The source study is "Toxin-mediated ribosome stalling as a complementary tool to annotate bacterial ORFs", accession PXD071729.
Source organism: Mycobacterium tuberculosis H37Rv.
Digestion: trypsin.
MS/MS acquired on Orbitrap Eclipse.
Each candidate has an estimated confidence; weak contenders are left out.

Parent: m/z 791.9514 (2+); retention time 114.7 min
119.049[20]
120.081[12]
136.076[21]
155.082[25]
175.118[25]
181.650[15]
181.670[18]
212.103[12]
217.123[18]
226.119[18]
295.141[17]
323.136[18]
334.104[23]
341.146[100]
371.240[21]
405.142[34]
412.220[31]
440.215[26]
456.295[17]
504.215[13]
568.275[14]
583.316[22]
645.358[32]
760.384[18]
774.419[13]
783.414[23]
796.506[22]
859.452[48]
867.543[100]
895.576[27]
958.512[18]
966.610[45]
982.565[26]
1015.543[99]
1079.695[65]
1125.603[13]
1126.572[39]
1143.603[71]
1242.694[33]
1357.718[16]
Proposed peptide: W[+31.9898]DAVLAVNLLAPLR, probability 85%
Chemical formula: C73H119N19O20; Error: +0.2 ppm; Intensity explained: 22%; Source protein: 3-oxoacyl-[acyl-carrier-protein] reductase [NADH] (fabG4, I6Y778); Location: 312-325; Species: Mycobacterium tuberculosis; Measured neutral mass: 1581.888 Da; Residues the ladder does not order: W1-D2, N8-L10, A11-L13
Peak labels: y1 = 175.118; b2 = 334.104; b3 = 405.142; y4 = 456.295; b4 = 504.215; y7 = 796.506; y8 = 895.576; y9 = 966.610; y10 = 1079.695